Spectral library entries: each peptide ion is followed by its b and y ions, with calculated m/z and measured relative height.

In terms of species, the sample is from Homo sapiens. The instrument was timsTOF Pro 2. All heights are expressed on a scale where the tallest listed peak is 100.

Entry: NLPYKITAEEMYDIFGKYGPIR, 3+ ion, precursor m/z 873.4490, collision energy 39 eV
442.2773 11 y4
469.2664 30 y8^2+
488.2504 11 b4
605.3406 30 y5
729.4294 14 b6
937.5254 71 y8
945.4587 13 y16^2+
1147.5800 100 y19^2+
1165.6365 47 y10
1196.1063 49 y20^2+
1290.6399 23 b11
1459.7402 15 y12

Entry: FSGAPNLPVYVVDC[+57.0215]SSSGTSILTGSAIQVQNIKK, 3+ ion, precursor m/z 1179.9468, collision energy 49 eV
275.2078 66 y2
292.1292 60 b3
363.1663 12 b4
388.2918 28 y3
521.3244 51 y9^2+
593.3511 66 y11^2+
630.3933 11 y5
687.3461 100 b7
700.4170 14 y13^2+
883.4672 21 b9
970.6044 29 y8
1010.0577 23 y20^2+
1046.5305 10 b10
1145.5990 61 b11
1185.6949 51 y11
1197.1207 22 y23^2+
1244.6674 36 b12
1246.6549 11 y24^2+
1328.1865 49 y25^2+
1377.7207 10 y26^2+
1399.8268 11 y13
1426.2472 10 y27^2+
1588.3370 41 y30^2+
1652.3663 19 y32^2+

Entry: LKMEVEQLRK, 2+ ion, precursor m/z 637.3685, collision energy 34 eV
303.2139 24 y2
502.2694 100 b4
544.3566 19 y4
601.3378 17 b5
673.3992 90 y5
772.4676 64 y6
858.4390 43 b7
1032.5507 69 y8

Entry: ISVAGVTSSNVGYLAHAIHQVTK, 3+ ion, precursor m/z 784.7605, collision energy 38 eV
201.1234 53 b2
248.1605 14 y2
300.1918 56 b3
347.2289 45 y3
371.2289 57 b4
428.2504 19 b5
475.2875 27 y4
527.3188 13 b6
559.3275 32 y10^2+
612.3464 65 y5
640.8591 56 y11^2+
669.3699 39 y12^2+
718.9041 57 y13^2+
725.4305 55 y6
775.9255 56 y14^2+
796.4676 38 y7
819.4415 55 y15^2+
862.9576 29 y16^2+
913.4814 55 y17^2+
933.5265 47 y8
963.0156 100 y18^2+
991.5264 30 y19^2+
1004.5636 65 y9
1027.0449 57 y20^2+
1053.0605 14 b21^2+
1076.5791 32 y21^2+
1117.6477 64 y10
1120.0951 16 y22^2+
1280.7109 14 y11
1337.7324 17 y12
1436.8009 16 y13

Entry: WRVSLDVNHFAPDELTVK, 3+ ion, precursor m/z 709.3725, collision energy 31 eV
347.2289 28 y3
554.2883 90 b9^2+
578.8035 75 y10^2+
589.3555 28 y5
627.8226 74 b10^2+
635.8250 18 y11^2+
663.3411 15 b11^2+
685.3591 81 y12^2+
704.3825 14 y6
757.3992 64 b6
769.3810 82 b13^2+
801.4352 29 y7
856.4676 50 b7
872.4724 100 y8
890.4443 33 b15^2+
970.5105 15 b8
970.5154 50 y17^2+
1019.5408 28 y9